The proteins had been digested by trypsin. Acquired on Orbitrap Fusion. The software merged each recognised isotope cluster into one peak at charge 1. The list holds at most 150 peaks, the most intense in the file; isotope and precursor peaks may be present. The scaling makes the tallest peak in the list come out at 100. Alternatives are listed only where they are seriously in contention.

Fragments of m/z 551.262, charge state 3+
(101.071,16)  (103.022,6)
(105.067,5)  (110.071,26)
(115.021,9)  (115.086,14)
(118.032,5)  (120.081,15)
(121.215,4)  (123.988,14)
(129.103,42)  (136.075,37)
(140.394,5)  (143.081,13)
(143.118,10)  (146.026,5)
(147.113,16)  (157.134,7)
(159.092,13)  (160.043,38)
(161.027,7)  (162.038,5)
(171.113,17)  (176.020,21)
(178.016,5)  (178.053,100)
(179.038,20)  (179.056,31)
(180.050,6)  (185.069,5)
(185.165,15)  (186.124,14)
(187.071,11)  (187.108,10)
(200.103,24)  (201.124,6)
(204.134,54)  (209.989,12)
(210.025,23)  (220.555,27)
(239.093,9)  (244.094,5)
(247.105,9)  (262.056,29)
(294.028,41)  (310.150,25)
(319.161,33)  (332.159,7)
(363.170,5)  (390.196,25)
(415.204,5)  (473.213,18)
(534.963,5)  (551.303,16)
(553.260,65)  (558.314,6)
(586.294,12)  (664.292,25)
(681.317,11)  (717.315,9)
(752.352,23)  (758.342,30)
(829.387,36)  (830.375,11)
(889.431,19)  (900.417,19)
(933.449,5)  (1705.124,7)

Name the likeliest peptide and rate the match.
{"ATHYIGDAAAQYADGK": "99%"}

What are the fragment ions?
* 101.071 = Imm-Q
* 110.071 = Imm-H
* 115.086 = internal AA-CO
* 129.103 = y(1)-H2O
* 136.075 = Imm-Y
* 143.081 = internal AA
* 143.118 = internal IG-CO
* 147.113 = y(1)
* 171.113 = internal IG
* 186.124 = y(2)-H2O
* 187.071 = internal DA
* 187.108 = y(2)-NH3
* 200.103 = internal AQ
* 204.134 = y(2)
* 244.094 = internal GDA
* 310.150 = b(3)
* 319.161 = y(3)
* 332.159 = y(6)-H2O++
* 390.196 = y(4)
* 473.213 = b(4)
* 553.260 = y(5)
* 586.294 = b(5)
* 664.292 = y(6)-NH3
* 681.317 = y(6)
* 752.352 = y(7)
* 758.342 = b(7)
* 829.387 = b(8)
* 900.417 = b(9)